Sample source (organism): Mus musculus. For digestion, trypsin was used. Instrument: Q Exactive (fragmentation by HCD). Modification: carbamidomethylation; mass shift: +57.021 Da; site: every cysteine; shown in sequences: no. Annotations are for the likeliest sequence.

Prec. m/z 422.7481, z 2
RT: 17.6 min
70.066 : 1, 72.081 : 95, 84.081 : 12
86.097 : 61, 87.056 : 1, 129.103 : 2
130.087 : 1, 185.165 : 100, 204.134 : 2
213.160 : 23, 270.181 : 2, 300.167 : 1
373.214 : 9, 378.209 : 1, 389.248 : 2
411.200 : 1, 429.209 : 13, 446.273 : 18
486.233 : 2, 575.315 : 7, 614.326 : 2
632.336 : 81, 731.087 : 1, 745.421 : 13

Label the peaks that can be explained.
204.134 (y2 +GK) | 446.273 (y3 +K(+114.04)) | 575.315 (y4 +E) | 632.336 (y5 +G) | 745.421 (y6 +L) | 373.214 (y6++) | 213.160 (b2 +VL) | 270.181 (b3 +G) | 129.103 (y1-H2O) | 130.087 (y1-NH3) | 614.326 (y5-H2O) | 185.165 (a2) | 300.167 (int K(+114.04)G) | 411.200 (int GEK(+114.04)-H2O) | 429.209 (int GEK(+114.04)) | 486.233 (int GEK(+114.04)G) | 72.081 (imm. V) | 84.081 (imm. K-NH3) | 86.097 (imm. L/I)

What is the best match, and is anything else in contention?
  VLGEK(+114.04)GK | 99%

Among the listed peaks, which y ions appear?
y2, y3, y4, y5 and y6.

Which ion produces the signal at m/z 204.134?
At m/z 204.134: y2, corresponding to the last 2 residues (GK), charge 1+.